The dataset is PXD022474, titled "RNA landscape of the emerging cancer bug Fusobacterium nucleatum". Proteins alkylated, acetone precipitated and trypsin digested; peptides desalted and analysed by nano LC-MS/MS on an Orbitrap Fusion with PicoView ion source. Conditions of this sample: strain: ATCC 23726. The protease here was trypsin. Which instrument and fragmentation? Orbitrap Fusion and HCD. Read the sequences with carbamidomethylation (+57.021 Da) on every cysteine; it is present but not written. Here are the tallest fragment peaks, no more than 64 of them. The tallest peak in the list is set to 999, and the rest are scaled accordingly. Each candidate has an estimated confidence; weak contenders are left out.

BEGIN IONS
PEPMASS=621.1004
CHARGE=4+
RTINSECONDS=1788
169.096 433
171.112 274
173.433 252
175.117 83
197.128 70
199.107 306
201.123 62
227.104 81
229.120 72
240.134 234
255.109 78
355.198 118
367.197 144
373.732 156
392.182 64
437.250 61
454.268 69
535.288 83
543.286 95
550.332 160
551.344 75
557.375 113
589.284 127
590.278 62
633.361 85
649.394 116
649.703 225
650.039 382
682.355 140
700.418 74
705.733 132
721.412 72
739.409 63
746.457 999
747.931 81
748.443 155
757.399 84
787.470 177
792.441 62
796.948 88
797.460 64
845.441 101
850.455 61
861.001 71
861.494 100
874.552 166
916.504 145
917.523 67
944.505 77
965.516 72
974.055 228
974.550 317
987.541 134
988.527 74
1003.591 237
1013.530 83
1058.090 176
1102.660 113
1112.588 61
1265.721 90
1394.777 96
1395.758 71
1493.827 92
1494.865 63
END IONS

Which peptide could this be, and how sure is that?
#1 PAPTPAPEKVVEYVEKPVIVYR (0.99)

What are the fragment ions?
ion	m/z
y6	746.457
b2	169.096
y16^3 isotope	650.039
y16^2 isotope	974.550
internal PT	199.107
internal PT-CO	171.112
y8	1003.591
y16^2	974.055
y16^3	649.703
y18^2	1058.090
y7	874.552
y4	550.332
y6^2	373.732
y15-H2O^2	916.504
b4	367.197
y18^3	705.733
internal PEK	355.198
y5	649.394
y9	1102.660
y11	1394.777
y12	1493.827
y10	1265.721
y13^2	796.948
y10^2	633.361
y1	175.117
b6	535.288
internal PE	227.104
b10	988.527
internal VE	229.120
y14^2	861.001
internal PV	197.128
internal PEKV	454.268
internal VEY	392.182
y19^3	739.409
internal VE-CO	201.123
y3	437.250

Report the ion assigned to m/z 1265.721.
You are looking at y10 at m/z 1265.721, which corresponds to the last 10 residues (YVEKPVIVYR), charge 1+.